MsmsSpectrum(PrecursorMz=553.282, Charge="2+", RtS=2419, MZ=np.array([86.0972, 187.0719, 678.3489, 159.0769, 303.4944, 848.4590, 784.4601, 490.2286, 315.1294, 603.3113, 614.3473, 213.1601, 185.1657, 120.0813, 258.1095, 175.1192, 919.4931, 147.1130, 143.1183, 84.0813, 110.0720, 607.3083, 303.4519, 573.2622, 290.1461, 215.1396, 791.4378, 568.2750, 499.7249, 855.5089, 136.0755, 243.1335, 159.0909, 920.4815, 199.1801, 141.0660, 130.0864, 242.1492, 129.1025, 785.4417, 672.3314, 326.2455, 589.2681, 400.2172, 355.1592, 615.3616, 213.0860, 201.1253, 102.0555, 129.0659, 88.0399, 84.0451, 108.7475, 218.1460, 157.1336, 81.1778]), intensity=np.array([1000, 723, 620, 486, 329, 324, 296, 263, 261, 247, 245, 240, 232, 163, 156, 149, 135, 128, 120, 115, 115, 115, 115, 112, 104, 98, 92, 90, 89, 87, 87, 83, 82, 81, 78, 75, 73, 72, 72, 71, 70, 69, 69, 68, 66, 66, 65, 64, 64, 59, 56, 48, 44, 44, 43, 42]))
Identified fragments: {"immonium E-H2O": 84.0451, "immonium K-NH3": 84.0813, "immonium L/I": 86.0972, "a1": 88.0399, "immonium E": 102.0555, "internal AG": 129.0659, "y1-H2O": 129.1025, "y1-NH3": 130.0864, "y1": 147.1130, "a2": 159.0769, "b2": 187.0719, "internal AGI": 242.1492, "b3": 258.1095, "b4": 315.1294, "y5": 607.3083, "y6-CH4SO": 614.3473, "y6": 678.3489, "y8-CH4SO": 784.4601, "y7": 791.4378, "y8": 848.4590, "y9": 919.4931}
Possible identities: {"DAAGIAM[+15.9949]EAIK": "very strong, 99%"}
PTMs: oxidation on M7
Formula: C46H80N12O17S
Theoretical neutral mass: 1104.5485 Da
Species: Drosophila melanogaster
Stretches of unproven order: D1-A2, M7-I10

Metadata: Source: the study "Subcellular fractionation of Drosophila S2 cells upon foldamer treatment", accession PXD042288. The sample comes from Drosophila melanogaster. Recorded for this sample: material: cultured cells; medium: Schneider's Drosophila medium; time: 48 h. Digest: trypsin. Spectra from Q Exactive HF, fragmentation method HCD.